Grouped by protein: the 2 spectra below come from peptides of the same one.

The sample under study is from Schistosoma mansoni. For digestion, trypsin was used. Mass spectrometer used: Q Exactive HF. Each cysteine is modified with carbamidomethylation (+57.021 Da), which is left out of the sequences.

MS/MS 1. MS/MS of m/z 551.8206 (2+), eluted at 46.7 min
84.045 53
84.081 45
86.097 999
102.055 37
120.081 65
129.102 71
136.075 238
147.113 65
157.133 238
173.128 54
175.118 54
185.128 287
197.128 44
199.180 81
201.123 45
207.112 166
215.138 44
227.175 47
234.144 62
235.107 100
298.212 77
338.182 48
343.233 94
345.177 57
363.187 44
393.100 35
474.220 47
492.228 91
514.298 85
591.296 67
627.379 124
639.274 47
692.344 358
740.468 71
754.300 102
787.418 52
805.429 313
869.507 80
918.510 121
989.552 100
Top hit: IAILTVEESK (99%)
Peak assignments: 84.045 [imm. E-18], 84.081 [imm. K-17], 86.097 [imm. L/I], 102.055 [imm. E], 129.102 [y1-18], 147.113 [y1], 157.133 [a2], 173.128 [int. TV-28], 185.128 [b2], 197.128 [int. LT-18], 199.180 [int. IL-28], 201.123 [int. TV], 215.138 [int. LT], 227.175 [int. IL], 234.144 [y2], 298.212 [b3], 345.177 [y3-18], 363.187 [y3], 474.220 [y4-18], 492.228 [y4], 591.296 [y5], 692.344 [y6], 787.418 [y7-18], 805.429 [y7], 918.510 [y8], 989.552 [y9]

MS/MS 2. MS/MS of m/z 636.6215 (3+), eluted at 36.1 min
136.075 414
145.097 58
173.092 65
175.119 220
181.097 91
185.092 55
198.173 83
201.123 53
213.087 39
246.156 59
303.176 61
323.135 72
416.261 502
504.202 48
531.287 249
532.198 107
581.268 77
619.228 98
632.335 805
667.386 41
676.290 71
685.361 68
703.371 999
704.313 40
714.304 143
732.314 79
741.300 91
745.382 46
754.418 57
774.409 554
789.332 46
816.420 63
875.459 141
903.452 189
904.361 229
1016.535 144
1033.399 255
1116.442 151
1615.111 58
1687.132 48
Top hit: YCAHSIGDETAATDLQR (99%)
Peak assignments: 136.075 [imm. Y], 145.097 [int. TA-28], 173.092 [int. TA], 175.119 [y1], 201.123 [int. SI], 303.176 [y2], 416.261 [y3], 504.202 [a4], 531.287 [y4], 532.198 [b4], 619.228 [b5], 632.335 [y5], 685.361 [y6-18], 703.371 [y6], 704.313 [a6], 714.304 [b6-18], 732.314 [b6], 774.409 [y7], 789.332 [b7], 875.459 [y8], 904.361 [b8], 1033.399 [b9], 1116.442 [b10-18]
Probable second peptide in the scan: QQLSAQLEEAR (2+, m/z 636.83): 246.156 [y2], 745.382 [y6], 816.420 [y7], 903.452 [y8], 1016.535 [y9]

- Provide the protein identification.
  Signal recognition particle subunit SRP68 (G4VPU6).

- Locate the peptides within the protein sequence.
  YCAHSIGDETAATDLQR (201-217), IAILTVEESK (268-277).

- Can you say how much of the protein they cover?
  4% of the sequence (27 out of 637 residues).